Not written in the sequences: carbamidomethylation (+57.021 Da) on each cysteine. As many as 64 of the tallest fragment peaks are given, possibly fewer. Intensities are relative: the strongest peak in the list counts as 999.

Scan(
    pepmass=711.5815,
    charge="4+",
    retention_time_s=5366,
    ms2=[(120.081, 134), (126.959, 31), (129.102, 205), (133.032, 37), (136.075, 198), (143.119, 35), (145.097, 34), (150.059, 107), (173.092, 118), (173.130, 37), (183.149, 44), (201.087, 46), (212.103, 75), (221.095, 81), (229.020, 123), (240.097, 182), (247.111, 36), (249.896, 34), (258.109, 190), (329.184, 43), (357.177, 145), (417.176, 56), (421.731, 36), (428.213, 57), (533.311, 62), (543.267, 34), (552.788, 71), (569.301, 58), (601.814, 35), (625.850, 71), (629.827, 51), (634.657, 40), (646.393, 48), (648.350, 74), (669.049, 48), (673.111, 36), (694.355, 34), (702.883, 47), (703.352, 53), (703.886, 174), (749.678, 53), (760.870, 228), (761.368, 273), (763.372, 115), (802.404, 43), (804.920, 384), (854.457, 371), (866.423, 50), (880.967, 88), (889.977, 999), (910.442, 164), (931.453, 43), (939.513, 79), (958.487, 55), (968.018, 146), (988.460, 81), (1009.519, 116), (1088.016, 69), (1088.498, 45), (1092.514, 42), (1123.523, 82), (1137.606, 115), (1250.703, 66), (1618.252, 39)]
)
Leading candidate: KYRGSIHDFPGFDPNQDAEALYTAM
Match probability: 90%
PTMs: none | Chemical formula: C127H183N33O40S | Theoretical neutral mass: 2842.3021 Da | Cleavages seen: 10 of 24 | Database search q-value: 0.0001 | Organism: Homo sapiens
Peak labels:
  120.081 imm F
  136.075 imm Y
  150.059 y1
  221.095 y2
  421.731 b7++
  552.788 b9++
  629.827 b11++
  694.355 b12-H2O++
  703.352 b12++
  760.870 b13++
  761.368 b13++ 13C
  866.423 b15++
  1088.016 b19++
  1123.523 b20++

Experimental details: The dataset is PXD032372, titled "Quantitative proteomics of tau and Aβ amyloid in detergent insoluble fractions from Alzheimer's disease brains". Sample: Homo sapiens. Recorded for this sample: material: frontal cortex; clinical group: Alzheimer's disease. Protease used: Lys-N. Tandem mass spectra were obtained on Orbitrap Eclipse by means of HCD fragmentation.